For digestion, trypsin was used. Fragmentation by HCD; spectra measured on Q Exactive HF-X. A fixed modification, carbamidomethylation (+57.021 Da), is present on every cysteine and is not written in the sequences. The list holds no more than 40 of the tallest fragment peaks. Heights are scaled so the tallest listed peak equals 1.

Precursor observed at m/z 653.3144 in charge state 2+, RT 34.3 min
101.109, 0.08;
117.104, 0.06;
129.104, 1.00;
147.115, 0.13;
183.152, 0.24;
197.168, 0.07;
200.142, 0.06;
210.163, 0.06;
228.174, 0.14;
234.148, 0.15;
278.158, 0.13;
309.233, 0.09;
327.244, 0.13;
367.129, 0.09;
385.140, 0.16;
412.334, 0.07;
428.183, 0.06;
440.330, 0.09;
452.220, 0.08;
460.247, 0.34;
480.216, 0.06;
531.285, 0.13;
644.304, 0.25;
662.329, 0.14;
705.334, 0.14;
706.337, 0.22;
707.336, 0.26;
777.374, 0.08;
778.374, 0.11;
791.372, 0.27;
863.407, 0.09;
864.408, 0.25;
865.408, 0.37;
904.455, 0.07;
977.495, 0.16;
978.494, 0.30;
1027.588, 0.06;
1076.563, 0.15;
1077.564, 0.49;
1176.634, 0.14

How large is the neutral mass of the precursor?
The m/z less the proton mass (1.00728), all multiplied by 2, is 1304.614 Da.

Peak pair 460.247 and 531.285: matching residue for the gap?
Between the peaks lies a gap of 71.038, matching alanine (A), for which the residue mass is 71.037.

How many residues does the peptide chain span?
A total of 12 residues.

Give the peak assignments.
y1 +K 147.115, y2 +S 234.148, y4 +PE 460.247, y5 +A 531.285, y6 +M 662.329, y7 +E 791.372, y8 +I 904.455, y1-H2O 129.104, b4-NH3 385.140, parent-H2O 2+ 644.304, immonium K 101.109

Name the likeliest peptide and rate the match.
{"QGDTIEMAPESK": "99%"}
Looks chimeric with: KVVISAPASGDMK/2 at m/z 651.87, with b2 228.174, y2 278.158, b3 327.244, b4 440.330, y7 705.334, y9 863.407